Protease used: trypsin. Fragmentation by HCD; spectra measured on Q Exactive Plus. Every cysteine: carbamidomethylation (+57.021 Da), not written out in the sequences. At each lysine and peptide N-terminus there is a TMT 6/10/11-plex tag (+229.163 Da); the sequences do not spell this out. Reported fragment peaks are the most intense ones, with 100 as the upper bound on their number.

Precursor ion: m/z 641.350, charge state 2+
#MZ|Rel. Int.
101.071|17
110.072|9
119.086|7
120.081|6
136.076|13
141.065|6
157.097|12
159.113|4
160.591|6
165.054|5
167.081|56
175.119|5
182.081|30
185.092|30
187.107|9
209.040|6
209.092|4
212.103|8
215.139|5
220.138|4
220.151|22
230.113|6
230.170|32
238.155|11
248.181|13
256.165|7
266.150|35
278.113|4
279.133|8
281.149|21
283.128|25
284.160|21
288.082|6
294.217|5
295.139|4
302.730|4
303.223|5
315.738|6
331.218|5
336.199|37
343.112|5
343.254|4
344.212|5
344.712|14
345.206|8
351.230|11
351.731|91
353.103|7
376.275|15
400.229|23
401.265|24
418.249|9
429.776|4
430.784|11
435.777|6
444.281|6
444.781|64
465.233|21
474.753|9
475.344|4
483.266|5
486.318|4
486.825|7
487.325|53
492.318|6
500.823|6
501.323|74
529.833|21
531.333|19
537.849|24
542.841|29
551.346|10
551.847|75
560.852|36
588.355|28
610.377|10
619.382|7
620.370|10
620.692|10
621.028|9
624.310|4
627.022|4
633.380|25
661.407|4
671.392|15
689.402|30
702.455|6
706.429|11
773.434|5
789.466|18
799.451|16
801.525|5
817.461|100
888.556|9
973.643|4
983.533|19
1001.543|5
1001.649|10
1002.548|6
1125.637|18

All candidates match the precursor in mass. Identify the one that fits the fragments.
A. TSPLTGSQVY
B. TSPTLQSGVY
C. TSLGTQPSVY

Answer: C

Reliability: 0.99
Interpreted peaks:
imm(Q) 101.071
imm(Y) 136.076
y(1) 182.081
whole tag 230.170
internal PSV-H2O 266.150
y(2) 281.149
internal PSV 284.160
a(1) 303.223
b(1) 331.218
b(2) 418.249
y(4) 465.233
b(3) 531.333
b(4) 588.355
a(5) 661.407
b(5)-H2O 671.392
b(5) 689.402
a(6) 789.466
b(6)-H2O 799.451
b(6) 817.461
b(8)-H2O 983.533
b(8) 1001.543
b(8) isotope 1002.548